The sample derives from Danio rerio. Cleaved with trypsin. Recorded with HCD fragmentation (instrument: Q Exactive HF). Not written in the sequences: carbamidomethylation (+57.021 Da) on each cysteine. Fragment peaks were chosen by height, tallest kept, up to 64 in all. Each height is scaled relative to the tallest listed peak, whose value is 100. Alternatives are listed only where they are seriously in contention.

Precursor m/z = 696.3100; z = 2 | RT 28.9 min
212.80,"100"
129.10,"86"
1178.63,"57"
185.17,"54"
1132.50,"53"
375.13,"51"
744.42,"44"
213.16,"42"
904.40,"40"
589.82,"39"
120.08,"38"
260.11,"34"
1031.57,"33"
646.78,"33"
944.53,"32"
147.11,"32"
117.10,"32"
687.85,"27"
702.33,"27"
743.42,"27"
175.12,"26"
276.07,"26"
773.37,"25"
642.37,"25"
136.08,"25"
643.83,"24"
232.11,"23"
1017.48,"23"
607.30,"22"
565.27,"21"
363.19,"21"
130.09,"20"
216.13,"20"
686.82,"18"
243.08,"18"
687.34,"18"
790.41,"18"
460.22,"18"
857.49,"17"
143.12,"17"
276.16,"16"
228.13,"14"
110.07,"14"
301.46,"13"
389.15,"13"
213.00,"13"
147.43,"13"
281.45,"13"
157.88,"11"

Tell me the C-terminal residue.
E, glutamate.

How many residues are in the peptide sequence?
It has 12 residues.

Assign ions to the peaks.
276.16 [y2+], 363.19 [y3+], 565.27 [y5+], 702.33 [y6+], 773.37 [y7+], 904.40 [y8+], 1017.48 [y9+], 1132.50 [y10+], 646.78 [y11++], 260.11 [b2+], 375.13 [b3+], 232.11 [a2+], 389.15 [int CDL], 110.07 [imm H]

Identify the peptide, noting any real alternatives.
VCDLMAHMASKE
Chance of being right: 0.99

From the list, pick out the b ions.
b2 and b3.

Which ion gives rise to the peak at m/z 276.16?
m/z 276.16 represents y2+, namely the last 2 residues (KE), charge 1+.

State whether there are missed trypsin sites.
1 skipped, after K11.